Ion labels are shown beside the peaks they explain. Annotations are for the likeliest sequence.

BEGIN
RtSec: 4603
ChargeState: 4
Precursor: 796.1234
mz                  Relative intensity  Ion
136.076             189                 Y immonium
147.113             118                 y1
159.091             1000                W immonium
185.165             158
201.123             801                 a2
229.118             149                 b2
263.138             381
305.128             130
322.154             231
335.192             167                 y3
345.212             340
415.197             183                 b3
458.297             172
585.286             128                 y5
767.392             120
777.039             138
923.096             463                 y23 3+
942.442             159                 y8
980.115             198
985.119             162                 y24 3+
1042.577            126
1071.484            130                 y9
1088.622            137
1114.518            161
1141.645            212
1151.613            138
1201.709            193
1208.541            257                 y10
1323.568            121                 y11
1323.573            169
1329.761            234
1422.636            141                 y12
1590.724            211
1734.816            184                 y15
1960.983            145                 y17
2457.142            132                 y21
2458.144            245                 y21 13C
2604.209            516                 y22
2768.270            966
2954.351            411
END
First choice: DLWYFEDDHIIVNVVDHEDEISYSTK, 99%
Mods: none
Calculated monoisotopic mass: 3180.4564 Da
Mass error: +2.5 ppm
Bonds covered: 14 of 25
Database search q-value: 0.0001
Neutral mass: 3180.464 Da

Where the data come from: Sample species: Staphylococcus aureus. Experimental condition: extract: insoluble protein fraction, trypsin digest. Proteolytic enzyme: trypsin. Recorded on Q Exactive.